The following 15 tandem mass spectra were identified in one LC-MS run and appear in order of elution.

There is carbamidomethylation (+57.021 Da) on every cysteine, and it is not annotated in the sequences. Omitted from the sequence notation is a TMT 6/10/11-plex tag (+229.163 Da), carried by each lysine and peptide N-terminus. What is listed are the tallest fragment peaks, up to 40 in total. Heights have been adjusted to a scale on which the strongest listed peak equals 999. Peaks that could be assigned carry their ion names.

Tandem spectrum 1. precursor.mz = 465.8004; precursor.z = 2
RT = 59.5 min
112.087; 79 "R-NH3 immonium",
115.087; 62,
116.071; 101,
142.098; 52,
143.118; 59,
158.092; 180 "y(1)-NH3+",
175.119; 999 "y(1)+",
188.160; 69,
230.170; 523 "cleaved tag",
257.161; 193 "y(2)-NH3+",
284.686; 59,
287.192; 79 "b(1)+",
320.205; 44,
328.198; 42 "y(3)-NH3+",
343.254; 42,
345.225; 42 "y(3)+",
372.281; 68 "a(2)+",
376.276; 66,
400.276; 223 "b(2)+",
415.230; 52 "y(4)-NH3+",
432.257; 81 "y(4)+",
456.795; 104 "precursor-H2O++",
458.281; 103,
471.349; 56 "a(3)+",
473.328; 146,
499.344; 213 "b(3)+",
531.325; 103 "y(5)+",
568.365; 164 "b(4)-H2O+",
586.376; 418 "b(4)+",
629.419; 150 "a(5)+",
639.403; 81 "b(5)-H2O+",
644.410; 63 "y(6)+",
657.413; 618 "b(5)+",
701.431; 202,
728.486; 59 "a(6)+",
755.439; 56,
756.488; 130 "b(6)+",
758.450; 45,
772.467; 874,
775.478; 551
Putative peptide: GLVSAVR
Certainty: 99%
Other candidates: none
Mods: only the fixed ones
Elemental formula: C38[13C]4H76N11[15N]O11

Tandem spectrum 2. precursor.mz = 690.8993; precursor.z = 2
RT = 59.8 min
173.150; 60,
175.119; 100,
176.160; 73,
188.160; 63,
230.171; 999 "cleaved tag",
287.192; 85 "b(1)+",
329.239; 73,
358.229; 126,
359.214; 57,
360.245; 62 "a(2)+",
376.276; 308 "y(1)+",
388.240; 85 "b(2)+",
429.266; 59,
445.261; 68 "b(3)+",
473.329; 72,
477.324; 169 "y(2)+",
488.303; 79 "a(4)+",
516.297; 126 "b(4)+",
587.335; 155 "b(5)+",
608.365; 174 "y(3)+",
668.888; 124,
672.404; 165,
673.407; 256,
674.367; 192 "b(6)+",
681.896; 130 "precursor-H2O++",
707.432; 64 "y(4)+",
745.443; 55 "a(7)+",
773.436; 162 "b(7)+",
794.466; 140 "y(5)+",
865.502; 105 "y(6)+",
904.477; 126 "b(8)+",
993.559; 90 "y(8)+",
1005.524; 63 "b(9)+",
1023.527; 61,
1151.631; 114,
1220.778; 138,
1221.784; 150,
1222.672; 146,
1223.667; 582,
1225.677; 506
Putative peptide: GTGAASVMTK
Certainty: 99%
Other candidates: none
Mods: only the fixed ones
Elemental formula: C53[13C]8H107N13[15N]2O18S

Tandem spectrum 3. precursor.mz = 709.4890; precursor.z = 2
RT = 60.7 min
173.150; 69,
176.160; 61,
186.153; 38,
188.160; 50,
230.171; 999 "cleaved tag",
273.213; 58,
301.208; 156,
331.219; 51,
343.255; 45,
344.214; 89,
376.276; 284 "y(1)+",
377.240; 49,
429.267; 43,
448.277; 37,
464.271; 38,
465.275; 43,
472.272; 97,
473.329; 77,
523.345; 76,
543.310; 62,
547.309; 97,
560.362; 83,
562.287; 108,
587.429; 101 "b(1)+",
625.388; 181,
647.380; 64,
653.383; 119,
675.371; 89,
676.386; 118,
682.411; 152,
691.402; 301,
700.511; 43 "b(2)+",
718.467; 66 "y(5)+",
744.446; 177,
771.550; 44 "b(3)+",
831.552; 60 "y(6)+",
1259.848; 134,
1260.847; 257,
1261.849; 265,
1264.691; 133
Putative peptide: KIAGTLK
Certainty: 90%
Other candidates: none
Mods: only the fixed ones
Elemental formula: C57[13C]12H123N12[15N]3O15

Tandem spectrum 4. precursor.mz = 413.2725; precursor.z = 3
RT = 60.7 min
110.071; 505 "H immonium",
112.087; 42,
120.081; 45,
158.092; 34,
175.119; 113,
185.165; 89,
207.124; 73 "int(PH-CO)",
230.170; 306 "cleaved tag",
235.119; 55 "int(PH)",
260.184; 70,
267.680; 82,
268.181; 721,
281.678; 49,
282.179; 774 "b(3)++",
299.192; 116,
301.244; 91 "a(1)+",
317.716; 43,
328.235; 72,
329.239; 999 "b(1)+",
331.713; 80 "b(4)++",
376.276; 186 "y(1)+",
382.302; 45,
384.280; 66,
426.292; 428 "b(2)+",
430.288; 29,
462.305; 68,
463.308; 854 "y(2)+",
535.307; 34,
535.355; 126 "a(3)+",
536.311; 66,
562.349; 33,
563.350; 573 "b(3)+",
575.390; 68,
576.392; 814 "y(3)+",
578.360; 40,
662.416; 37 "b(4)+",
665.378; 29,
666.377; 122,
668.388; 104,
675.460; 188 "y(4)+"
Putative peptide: VPHVISK
Certainty: 99%
Other candidates: none
Mods: only the fixed ones
Elemental formula: C52[13C]8H102N12[15N]2O13
Protein: TrkA family potassium uptake protein (Synpcc7942_1081, Q31PA8)

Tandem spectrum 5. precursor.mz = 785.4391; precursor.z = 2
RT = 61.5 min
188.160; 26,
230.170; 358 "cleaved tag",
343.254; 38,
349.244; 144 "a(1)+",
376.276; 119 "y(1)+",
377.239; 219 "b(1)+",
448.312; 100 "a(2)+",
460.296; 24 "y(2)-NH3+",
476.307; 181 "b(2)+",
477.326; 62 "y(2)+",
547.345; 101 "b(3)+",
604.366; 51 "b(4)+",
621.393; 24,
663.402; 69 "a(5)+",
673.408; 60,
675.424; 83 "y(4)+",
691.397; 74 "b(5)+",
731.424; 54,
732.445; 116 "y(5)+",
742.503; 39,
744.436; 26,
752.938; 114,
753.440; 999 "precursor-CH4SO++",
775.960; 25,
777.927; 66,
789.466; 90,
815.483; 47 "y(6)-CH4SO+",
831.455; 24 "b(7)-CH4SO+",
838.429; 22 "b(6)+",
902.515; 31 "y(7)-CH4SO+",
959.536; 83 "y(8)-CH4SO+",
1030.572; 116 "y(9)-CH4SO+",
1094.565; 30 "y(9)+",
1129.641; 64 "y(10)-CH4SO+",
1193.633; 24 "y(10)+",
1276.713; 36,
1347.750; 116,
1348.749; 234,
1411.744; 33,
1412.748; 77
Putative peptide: FVAGSM(ox)GPTTK
Certainty: 99%
Other candidates: none
Mods: oxidation on M6
Elemental formula: C64[13C]8H118N14[15N]2O20S

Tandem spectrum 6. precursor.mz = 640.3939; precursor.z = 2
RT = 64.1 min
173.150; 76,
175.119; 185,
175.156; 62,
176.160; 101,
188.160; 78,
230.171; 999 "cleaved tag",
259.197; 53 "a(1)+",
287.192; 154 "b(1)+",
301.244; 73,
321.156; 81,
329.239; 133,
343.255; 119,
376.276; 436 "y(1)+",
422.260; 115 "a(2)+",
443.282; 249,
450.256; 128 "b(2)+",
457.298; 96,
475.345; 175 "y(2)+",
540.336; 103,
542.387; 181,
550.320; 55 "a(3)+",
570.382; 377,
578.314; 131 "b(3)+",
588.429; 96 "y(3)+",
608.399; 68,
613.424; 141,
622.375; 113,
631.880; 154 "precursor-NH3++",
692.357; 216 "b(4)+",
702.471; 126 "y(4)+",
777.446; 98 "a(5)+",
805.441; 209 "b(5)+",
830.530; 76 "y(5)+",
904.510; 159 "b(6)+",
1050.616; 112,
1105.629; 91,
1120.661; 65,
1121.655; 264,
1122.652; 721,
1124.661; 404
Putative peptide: GYQNLVK
Certainty: 99%
Other candidates: none
Mods: only the fixed ones
Elemental formula: C53[13C]8H100N12[15N]2O15

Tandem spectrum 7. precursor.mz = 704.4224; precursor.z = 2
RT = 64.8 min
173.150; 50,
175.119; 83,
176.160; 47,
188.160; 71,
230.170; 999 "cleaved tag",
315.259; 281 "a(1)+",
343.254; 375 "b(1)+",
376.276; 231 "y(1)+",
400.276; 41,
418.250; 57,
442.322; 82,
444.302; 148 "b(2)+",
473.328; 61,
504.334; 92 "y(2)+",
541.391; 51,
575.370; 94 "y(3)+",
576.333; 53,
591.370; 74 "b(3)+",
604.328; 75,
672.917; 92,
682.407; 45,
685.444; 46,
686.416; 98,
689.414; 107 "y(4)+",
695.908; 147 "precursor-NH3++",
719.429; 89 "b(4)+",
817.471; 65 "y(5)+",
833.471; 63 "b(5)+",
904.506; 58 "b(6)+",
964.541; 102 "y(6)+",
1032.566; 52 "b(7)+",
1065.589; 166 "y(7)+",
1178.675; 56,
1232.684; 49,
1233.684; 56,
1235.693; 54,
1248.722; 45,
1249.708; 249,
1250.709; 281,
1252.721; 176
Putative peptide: ITFQNAQK
Certainty: 99%
Other candidates: none
Mods: only the fixed ones
Elemental formula: C58[13C]8H108N14[15N]2O17
Protein: ABC transport system substrate-binding protein (Synpcc7942_0351, Q31RD6)

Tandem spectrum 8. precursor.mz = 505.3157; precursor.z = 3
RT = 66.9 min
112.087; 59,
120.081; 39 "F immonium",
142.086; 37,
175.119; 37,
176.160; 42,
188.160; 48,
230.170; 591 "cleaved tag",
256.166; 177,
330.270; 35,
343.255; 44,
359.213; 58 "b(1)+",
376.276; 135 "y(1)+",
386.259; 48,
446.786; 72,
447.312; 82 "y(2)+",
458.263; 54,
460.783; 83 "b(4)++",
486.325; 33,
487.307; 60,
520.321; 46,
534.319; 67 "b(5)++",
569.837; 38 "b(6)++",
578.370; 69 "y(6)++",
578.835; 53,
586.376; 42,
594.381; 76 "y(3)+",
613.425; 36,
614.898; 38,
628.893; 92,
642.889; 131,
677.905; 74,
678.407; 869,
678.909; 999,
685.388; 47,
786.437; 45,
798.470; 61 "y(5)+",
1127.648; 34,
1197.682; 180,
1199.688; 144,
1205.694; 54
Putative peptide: EKGFFAK
Certainty: 90%
Other candidates: none
Mods: only the fixed ones
Elemental formula: C64[13C]12H119N12[15N]3O16

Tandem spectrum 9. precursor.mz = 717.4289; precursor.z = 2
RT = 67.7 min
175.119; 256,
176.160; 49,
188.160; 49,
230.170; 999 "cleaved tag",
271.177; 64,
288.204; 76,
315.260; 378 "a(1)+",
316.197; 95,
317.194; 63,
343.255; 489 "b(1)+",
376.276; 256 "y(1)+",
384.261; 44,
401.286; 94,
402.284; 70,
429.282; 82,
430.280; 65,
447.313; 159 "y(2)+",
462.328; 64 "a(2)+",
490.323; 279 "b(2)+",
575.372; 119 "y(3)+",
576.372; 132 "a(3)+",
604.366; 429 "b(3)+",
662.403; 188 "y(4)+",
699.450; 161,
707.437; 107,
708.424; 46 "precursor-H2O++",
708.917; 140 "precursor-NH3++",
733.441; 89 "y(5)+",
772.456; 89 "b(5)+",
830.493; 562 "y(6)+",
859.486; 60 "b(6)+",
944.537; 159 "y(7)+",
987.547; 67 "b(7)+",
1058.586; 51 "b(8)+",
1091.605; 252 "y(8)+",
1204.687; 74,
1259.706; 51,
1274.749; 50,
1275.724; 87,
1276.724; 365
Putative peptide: IFNPASQAK
Certainty: 99%
Other candidates: none
Mods: only the fixed ones
Elemental formula: C60[13C]8H110N14[15N]2O17

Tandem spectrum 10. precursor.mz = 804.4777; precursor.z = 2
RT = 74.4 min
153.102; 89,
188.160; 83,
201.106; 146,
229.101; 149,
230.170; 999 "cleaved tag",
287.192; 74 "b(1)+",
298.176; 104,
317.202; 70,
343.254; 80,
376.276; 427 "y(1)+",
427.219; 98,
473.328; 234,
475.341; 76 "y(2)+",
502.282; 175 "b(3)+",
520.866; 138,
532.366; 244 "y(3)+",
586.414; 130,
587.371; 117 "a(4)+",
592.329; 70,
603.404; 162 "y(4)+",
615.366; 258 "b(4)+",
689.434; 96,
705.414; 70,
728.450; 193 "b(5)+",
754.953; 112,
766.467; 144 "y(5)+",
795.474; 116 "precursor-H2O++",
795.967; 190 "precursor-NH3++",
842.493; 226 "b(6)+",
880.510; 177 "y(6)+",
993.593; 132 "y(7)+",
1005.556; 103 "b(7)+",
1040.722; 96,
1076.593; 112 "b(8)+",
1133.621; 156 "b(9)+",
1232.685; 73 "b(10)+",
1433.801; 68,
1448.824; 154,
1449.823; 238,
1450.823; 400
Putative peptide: GNTLLNYAGVK
Certainty: 99%
Other candidates: none
Mods: only the fixed ones
Elemental formula: C67[13C]8H124N16[15N]2O20
Protein: C-3 methyl transferase (Synpcc7942_0057, Q31S80)

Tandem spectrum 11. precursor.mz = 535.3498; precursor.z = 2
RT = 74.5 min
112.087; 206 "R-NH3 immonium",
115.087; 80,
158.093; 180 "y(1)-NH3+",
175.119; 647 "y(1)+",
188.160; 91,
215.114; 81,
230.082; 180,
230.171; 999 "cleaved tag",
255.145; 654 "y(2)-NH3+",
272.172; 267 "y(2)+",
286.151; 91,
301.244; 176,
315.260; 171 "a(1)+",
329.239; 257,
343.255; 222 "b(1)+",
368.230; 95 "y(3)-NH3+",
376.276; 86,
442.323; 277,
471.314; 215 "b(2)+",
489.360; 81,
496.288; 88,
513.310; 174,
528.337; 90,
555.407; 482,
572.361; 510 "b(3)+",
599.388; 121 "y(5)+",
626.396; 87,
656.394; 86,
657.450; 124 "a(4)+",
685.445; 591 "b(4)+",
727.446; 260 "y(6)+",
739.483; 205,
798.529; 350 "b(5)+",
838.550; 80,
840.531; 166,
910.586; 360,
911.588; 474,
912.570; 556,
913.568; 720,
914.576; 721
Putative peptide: LQTLLPR
Certainty: 99%
Other candidates: none
Mods: only the fixed ones
Elemental formula: C46[13C]4H89N12[15N]O12

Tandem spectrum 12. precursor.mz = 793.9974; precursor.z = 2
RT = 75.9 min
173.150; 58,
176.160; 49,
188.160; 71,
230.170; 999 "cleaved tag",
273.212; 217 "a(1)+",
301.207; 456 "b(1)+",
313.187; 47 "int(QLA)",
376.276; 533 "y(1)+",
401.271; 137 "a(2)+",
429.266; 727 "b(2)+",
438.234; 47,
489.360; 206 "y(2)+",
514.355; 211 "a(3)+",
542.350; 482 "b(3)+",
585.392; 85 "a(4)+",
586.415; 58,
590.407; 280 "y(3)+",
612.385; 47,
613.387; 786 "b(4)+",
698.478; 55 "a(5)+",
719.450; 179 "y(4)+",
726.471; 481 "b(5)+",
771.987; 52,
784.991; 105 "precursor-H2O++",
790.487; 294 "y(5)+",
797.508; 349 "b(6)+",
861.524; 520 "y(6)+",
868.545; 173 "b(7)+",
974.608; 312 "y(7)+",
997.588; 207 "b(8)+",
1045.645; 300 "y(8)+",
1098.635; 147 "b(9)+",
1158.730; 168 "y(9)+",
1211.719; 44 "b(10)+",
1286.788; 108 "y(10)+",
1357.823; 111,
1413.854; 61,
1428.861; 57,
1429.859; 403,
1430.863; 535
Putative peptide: AQLAIAAETLK
Certainty: 99%
Other candidates: none
Mods: only the fixed ones
Elemental formula: C66[13C]8H129N15[15N]2O20
Protein: Methylthioribose-1-phosphate isomerase (mtnA, Q31LP7)

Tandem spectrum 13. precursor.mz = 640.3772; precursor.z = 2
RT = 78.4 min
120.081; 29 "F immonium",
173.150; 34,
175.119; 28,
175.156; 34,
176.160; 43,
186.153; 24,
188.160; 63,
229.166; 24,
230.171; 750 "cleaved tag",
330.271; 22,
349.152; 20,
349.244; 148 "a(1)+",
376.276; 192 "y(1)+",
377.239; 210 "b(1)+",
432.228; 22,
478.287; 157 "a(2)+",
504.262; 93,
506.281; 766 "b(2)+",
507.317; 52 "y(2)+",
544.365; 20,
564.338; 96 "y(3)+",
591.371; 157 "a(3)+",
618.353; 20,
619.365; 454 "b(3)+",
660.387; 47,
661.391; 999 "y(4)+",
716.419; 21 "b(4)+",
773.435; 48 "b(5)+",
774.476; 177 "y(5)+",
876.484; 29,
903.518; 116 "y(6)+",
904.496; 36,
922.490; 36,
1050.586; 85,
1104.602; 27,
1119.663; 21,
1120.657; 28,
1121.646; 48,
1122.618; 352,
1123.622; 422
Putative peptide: FELPGMK
Certainty: 99%
Other candidates: none
Mods: only the fixed ones
Elemental formula: C54[13C]8H100N10[15N]2O14S
Protein: 4-alpha-glucanotransferase (Synpcc7942_1019, Q31PH0)

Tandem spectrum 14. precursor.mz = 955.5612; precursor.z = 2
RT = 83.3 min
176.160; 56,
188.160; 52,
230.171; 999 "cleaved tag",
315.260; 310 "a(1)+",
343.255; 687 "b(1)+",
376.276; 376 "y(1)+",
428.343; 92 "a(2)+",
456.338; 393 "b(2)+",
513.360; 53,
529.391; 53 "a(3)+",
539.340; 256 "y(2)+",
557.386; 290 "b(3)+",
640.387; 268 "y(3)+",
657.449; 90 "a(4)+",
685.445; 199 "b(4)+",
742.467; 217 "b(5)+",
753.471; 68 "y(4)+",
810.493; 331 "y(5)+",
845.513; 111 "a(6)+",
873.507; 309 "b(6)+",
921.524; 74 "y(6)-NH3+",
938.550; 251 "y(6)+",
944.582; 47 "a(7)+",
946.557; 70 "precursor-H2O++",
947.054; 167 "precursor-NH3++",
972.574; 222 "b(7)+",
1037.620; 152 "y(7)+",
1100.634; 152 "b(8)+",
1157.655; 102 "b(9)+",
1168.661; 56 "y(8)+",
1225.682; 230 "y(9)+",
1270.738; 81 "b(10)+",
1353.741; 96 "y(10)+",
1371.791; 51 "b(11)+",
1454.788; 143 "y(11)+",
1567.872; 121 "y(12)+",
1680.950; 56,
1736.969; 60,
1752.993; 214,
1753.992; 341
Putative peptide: LLTQGMVQGLTYK
Certainty: 99%
Other candidates: none
Mods: only the fixed ones
Elemental formula: C81[13C]8H150N18[15N]2O23S

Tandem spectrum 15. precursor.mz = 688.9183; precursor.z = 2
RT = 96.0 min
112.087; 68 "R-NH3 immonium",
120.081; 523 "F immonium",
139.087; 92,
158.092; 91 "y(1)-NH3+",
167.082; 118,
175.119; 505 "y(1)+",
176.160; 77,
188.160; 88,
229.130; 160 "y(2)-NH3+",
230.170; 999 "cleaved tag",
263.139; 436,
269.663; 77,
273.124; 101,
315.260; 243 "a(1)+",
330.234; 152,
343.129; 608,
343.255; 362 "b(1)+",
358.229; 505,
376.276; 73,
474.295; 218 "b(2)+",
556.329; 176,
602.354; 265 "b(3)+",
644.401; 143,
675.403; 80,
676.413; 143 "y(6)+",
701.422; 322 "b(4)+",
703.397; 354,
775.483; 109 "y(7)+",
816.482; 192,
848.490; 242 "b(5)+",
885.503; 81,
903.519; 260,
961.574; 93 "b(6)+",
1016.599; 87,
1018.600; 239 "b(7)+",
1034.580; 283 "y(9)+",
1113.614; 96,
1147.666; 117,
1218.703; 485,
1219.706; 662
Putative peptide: LMQVFLGIAR
Certainty: 99%
Other candidates: none
Mods: only the fixed ones
Elemental formula: C61[13C]4H110N15[15N]O14S
Protein: ABC1 atypical kinase-like domain-containing protein (Synpcc7942_0868, Q31PX1)

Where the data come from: The sample under study is from Synechococcus elongatus PCC 7942 = FACHB-805. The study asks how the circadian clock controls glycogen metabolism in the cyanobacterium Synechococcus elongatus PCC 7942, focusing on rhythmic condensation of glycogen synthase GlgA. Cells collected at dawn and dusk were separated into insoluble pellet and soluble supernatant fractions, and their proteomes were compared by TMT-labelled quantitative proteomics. Pellet and supernatant proteins chloroform-methanol extracted, trypsin digested, TMT labelled and fractionated; nano C18 Reprosil column, 180 min ACN gradient, Orbitrap Fusion Lumos DDA top20 HCD. Conditions of this sample: strain: PCC 7942; time: dusk; extract: soluble supernatant fraction. The protease used was trypsin. Instrument: Orbitrap Fusion Lumos (fragmentation by HCD).